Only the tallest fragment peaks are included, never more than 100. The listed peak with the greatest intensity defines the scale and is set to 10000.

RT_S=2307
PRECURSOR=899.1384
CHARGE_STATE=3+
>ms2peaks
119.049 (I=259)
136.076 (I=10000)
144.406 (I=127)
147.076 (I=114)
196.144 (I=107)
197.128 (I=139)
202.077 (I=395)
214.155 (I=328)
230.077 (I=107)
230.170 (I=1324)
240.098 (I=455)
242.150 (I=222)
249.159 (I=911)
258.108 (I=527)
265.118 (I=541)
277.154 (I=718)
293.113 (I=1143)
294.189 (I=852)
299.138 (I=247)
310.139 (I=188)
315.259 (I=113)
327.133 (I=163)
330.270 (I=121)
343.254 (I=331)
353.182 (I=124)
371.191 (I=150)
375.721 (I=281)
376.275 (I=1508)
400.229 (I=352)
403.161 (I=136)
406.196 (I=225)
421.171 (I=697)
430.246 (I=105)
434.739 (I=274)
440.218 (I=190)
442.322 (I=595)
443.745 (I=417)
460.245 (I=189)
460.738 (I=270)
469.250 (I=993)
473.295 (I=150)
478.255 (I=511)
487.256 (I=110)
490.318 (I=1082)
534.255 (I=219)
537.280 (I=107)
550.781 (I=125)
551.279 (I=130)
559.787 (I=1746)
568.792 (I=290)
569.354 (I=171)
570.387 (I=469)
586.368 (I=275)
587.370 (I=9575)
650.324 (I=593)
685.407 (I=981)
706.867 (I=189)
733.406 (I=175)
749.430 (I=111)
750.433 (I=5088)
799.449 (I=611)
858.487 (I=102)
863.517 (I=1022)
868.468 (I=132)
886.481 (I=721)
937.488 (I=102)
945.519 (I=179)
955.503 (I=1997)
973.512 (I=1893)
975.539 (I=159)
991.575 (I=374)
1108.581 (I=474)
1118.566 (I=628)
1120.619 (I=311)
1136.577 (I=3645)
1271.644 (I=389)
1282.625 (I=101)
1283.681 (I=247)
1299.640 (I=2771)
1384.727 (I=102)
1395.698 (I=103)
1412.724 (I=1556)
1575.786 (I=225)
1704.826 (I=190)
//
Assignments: 136.076: imm(Y), 214.155: int(QI-CO), 230.077: int(DN), 230.170: whole tag, 240.098: int(EQ-H2O), 242.150: int(QI), 249.159: int(YL-CO), 258.108: int(EQ), 265.118: int(YE-CO), 277.154: int(YL), 293.113: int(YE), 294.189: y3++, 299.138: int(YY-CO), 315.259: a1, 327.133: int(YY), 343.254: b1, 353.182: int(EQI-H2O), 371.191: int(EQI), 375.721: y4++, 376.275: y1, 403.161: int(YEQ-H2O), 406.196: int(LYE), 421.171: int(YEQ), 440.218: int(YYL), 442.322: b2, 473.295: y2-NH3, 490.318: y2, 534.255: int(LYEQ), 587.370: y3, 685.407: b4, 733.406: y4-NH3, 750.433: y4, 799.449: b5, 858.487: a6, 863.517: y5, 868.468: b6-H2O, 886.481: b6, 945.519: a7, 955.503: b7-H2O, 973.512: b7, 991.575: y6, 1108.581: a8, 1118.566: b8-H2O, 1120.619: y7, 1136.577: b8, 1271.644: a9, 1282.625: b9-NH3, 1283.681: y8, 1299.640: b9, 1384.727: a10, 1395.698: b10-NH3, 1412.724: b10, 1575.786: b11, 1704.826: b12
Proposed peptides:
1) [TMT6plex]-LVQDNSSYYLYEQIYPNK[TMT6plex] | 0.99
Modified residues: a TMT 6/10/11-plex tag on the N-terminus and a TMT 6/10/11-plex tag on K18 | Chemical formula: C119[13C]8H189N25[15N]2O37 | Monoisotopic mass: 2694.3947 Da | Precursor mass error: -0.5 ppm | Intensity explained: 86% | Precursor neutral mass: 2694.393 Da | Order taken from the database: Q3-D4

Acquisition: The sample was sourced from Chryseobacterium sp. P567. The protein sample was treated with trypsin for digestion. Instrument: Orbitrap Exploris 480 (fragmentation by HCD).